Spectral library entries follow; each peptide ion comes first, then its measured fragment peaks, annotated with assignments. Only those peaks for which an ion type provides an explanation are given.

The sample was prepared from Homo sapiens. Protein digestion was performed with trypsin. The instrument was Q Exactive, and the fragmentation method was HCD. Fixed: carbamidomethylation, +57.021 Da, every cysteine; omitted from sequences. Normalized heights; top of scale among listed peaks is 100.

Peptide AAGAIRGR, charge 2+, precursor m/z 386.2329
	101.071 2 <int. AG-CO>
	112.087 13 <immonium R-NH3>
	115.087 60 <a2+>
	129.066 5 <int. AG>
	143.081 44 <b2+>
	158.092 1 <y1-NH3+>
	175.119 19 <y1+>
	200.103 23 <b3+>
	232.140 14 <y2+>
	242.150 1 <int. GAI>
	242.653 3 <y4-NH3++>
	243.145 8 <a4+>
	271.140 13 <b4+>
	278.171 5 <y5-NH3++>
	286.684 6 <y5++>
	306.682 8 <y6-NH3++>
	315.196 25 <y6++>
	342.201 13 <y7-NH3++>
	350.714 40 <y7++>
	371.215 18 <y3-NH3+>
	377.227 7 <precursor-H2O++>
	377.720 6 <precursor-NH3++>
	388.241 3 <y3+>
	398.251 1 <int. GAIR>
	484.298 29 <y4-NH3+>
	501.325 5 <y4+>
	540.325 6 <b6+>
	555.335 17 <y5-NH3+>
	569.351 12 <a7+>
	572.363 3 <y5+>
	597.345 4 <b7+>
	612.356 100 <y6-NH3+>
	629.383 22 <y6+>
	683.394 31 <y7-NH3+>
	700.418 6 <y7+>
Confidence: very strong